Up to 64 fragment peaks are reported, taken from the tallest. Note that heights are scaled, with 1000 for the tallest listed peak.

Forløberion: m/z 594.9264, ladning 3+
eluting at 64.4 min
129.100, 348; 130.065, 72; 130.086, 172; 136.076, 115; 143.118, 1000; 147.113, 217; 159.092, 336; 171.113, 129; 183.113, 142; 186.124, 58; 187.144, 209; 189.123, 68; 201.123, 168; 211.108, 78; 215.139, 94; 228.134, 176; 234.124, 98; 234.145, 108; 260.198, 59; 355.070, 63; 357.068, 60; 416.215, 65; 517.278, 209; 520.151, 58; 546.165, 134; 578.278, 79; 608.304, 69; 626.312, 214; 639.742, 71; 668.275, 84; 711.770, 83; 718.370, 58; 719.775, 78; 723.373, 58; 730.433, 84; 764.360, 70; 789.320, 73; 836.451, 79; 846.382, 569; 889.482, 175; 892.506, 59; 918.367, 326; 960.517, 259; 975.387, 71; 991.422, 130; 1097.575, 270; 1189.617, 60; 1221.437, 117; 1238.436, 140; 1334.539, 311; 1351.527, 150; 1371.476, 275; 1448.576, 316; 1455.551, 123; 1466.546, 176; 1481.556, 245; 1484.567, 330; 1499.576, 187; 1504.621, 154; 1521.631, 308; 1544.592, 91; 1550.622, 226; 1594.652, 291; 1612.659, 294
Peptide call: GILNFYGDTWENTSK plus a calcium ion in place of two protons (+37.947 Da), site not determined, probable, 90%
Measured neutral mass: 1781.757 Da
What each peak is: y1 at 147.113, y2 at 234.145, y5 at 578.278, y6 at 764.360, y12 at 1499.576, y13 at 1612.659, b2 at 171.113, b8 at 918.367, b11 at 1334.539, b12 at 1448.576, y1-NH3 at 130.086, y10-NH3 at 1221.437, y12-H2O at 1481.556, y13-H2O at 1594.652, a2 at 143.118, imm Y at 136.076

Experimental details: Recorded for this sample: organism: Treponema phagedenis; material: cell pellet. The peptides result from digestion with trypsin. Analysis was carried out on Q Exactive.